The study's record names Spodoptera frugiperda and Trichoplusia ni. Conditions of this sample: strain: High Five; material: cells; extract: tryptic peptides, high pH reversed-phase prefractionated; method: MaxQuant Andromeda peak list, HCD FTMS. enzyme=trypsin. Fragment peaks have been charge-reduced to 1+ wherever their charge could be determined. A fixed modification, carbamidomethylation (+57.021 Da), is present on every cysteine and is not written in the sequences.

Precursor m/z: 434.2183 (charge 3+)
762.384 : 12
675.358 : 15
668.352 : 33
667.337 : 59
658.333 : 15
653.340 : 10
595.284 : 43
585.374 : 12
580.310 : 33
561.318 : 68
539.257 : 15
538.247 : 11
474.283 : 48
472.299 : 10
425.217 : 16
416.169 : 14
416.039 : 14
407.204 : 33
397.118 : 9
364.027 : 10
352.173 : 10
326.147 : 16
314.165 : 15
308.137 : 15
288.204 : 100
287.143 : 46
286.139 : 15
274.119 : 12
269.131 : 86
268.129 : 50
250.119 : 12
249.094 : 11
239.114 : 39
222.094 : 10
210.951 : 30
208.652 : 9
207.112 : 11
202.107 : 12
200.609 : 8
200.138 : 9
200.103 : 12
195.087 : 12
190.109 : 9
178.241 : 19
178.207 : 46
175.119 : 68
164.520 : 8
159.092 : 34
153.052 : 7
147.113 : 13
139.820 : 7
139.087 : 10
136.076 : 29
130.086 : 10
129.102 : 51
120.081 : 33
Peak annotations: 175.119 y(1) +R, 288.204 y(2) +L, 474.283 y(3) +W, 561.318 y(4) +S, 675.358 y(5) +N, 762.384 y(6) +S, 239.114 b(2) +HT, 326.147 b(3) +S, 425.217 b(4) +V, 539.257 b(5) +N, 658.333 y(5)-NH3, 308.137 b(3)-H2O, 407.204 b(4)-H2O, 159.092 imm W
Putative peptide: HTSVNSNSWLR
Confidence in the match: 0.99
PTMs: none; Molecular formula: C55H85N19O18; Theoretical neutral mass: 1299.6320 Da; Precursor mass error: +0.8 ppm; Explained intensity: 36%; Cleavages seen: 9 of 10; Protein: Proline-, glutamic acid- and leucine-rich protein 1-like isoform X1 (LOC113497688, A0A7E5VXV9); Taxon: Trichoplusia ni